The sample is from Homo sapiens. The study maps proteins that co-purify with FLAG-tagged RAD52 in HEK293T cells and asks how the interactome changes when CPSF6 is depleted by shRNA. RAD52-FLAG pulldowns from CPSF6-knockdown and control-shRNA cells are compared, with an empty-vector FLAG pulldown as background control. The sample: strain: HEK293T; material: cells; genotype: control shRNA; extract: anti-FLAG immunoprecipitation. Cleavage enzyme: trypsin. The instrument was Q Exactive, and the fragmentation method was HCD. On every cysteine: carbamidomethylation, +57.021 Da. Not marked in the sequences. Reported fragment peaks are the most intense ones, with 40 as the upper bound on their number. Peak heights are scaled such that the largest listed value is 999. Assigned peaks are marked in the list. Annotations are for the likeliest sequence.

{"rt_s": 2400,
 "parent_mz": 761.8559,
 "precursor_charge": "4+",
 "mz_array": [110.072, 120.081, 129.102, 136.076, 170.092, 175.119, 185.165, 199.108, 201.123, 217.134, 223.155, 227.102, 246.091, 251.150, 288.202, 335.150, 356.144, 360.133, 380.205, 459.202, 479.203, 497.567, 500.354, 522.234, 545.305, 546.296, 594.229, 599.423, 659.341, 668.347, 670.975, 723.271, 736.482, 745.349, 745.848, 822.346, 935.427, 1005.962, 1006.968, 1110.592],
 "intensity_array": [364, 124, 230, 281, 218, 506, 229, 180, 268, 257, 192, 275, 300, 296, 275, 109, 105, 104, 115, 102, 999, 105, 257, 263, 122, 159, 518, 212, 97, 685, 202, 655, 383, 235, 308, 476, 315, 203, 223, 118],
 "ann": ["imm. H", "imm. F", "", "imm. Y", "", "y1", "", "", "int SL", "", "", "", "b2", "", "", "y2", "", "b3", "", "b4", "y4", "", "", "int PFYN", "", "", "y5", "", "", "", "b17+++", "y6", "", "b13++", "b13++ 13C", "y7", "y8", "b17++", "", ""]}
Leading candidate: NMNVHSLPHGHHQPFYNVLVEDGSCR
Confidence: very likely, 90%
Modified residues: only the fixed ones | Chemical formula: C131H194N42O39S2 | Precursor mass error: +0.5 ppm | Bonds covered: 12 of 25 | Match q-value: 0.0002 | Precursor neutral mass: 3043.394 Da